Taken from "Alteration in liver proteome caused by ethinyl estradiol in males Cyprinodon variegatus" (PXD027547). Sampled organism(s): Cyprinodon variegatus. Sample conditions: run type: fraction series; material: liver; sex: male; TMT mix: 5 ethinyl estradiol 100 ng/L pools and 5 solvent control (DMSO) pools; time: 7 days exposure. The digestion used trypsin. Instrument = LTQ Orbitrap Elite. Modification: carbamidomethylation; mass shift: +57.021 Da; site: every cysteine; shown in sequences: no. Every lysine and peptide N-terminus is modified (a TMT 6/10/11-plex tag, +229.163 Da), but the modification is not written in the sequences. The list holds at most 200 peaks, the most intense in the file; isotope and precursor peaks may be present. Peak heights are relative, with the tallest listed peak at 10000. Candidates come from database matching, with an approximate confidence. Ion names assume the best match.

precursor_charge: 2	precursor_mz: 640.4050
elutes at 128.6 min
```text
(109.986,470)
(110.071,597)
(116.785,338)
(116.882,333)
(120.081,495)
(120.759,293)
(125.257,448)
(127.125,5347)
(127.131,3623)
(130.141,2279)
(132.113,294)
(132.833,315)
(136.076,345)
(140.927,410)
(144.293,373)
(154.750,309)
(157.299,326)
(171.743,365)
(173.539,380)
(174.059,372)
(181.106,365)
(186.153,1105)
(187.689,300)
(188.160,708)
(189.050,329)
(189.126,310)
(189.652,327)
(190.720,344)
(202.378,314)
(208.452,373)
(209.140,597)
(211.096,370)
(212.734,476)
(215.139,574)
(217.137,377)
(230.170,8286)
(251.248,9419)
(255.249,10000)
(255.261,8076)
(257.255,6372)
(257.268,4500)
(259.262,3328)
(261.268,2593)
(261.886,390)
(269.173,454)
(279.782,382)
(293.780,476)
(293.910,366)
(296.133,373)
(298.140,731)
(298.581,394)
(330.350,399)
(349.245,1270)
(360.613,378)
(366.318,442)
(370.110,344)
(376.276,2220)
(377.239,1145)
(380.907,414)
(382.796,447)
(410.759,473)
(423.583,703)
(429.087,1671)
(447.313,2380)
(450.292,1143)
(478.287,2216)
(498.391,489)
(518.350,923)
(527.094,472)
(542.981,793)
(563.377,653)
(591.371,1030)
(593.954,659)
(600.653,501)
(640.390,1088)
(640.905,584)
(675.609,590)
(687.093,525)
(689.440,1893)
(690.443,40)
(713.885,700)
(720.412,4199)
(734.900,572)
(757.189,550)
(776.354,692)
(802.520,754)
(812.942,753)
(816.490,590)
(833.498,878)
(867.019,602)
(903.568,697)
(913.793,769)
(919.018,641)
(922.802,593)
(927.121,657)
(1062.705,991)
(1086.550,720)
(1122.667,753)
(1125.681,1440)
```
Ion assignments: 376.276 [y_1], 447.313 [y_2], 689.440 [y_4], 802.520 [y_5], 903.568 [y_6], 377.239 [b_1], 478.287 [b_2], 591.371 [b_3], 720.412 [b_4], 833.498 [b_5], 349.245 [a_1], 450.292 [a_2], 563.377 [a_3], 120.081 [imm(F)], 230.170 [whole tag], 127.125 [reporter], 127.131 [reporter], 130.141 [reporter], 690.443 [y_4 13C]
Best candidate: FTIELAK - 98%
Formula: C55[13C]8H104N10[15N]2O15
Theoretical neutral mass: 1278.7953 Da
Precursor mass error: +0.1 ppm
Intensity explained: 33%
Backbone bonds with an ion: 6 of 6
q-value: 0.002
Stretches of unproven order: none